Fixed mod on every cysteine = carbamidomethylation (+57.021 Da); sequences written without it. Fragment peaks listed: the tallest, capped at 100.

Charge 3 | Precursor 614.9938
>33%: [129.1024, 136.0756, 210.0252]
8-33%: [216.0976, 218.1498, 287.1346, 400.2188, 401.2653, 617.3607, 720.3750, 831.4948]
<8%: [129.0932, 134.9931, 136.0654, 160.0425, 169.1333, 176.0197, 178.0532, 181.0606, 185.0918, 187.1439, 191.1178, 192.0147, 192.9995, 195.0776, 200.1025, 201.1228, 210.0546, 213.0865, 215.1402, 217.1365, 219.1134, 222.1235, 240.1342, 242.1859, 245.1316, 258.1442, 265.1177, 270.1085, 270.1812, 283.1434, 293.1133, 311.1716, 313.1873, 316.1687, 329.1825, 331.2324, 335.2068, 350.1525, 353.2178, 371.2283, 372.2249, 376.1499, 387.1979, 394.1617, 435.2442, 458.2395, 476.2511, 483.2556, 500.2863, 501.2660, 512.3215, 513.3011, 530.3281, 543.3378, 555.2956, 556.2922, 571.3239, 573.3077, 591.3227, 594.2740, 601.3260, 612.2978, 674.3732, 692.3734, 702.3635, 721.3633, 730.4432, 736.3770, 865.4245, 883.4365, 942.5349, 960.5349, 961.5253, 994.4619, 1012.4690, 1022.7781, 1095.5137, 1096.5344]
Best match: EKLMAFYETISQAIKA, 0.99
Monoisotopic mass: 1841.9597 Da; Matched intensity: 45%; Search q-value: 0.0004; Source protein: Apolipoprotein A-I (APOA1, B5XBH3); Precursor neutral mass: 1841.960 Da
Peak labels:
immonium Y: 136.0756
y(2)-NH3: 201.1228
y(2): 218.1498
b(2)-H2O: 240.1342
b(2): 258.1442
SQA internal: 287.1346
ISQ-H2O internal: 311.1716
QAI internal: 313.1873
LMA internal: 316.1687
ISQ internal: 329.1825
y(3): 331.2324
MAF internal: 350.1525
b(3)-H2O: 353.2178
b(3): 371.2283
YET-H2O internal: 376.1499
YET internal: 394.1617
ISQA internal: 400.2188
y(5)-NH3: 513.3011
y(5): 530.3281
b(5)-H2O: 555.2956
b(5): 573.3077
y(6): 617.3607
b(6)-H2O: 702.3635
b(6): 720.3750
y(7): 730.4432
y(8): 831.4948
b(7)-H2O: 865.4245
b(7): 883.4365
y(9): 960.5349
b(8)-H2O: 994.4619
b(8): 1012.4690
b(9)-H2O: 1095.5137

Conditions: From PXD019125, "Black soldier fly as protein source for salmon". The biological source of the sample is Salmo salar. The study tested how diets with graded levels of black soldier fly larvae meal or paste, replacing part of the protein of a fishmeal and plant protein control diet, affect gut health, immune response and the skin mucus proteome of pre-smolt Atlantic salmon. Seven diets (two controls, three larvae meal levels, two larvae paste levels) were fed to triplicate tanks for seven weeks, and skin mucus from three fish per diet was analysed by label-free proteomics. Sample details: material: skin mucus; time: 7 weeks of feeding. The digest was prepared with trypsin. Mass spectrometer Q Exactive, fragmentation HCD.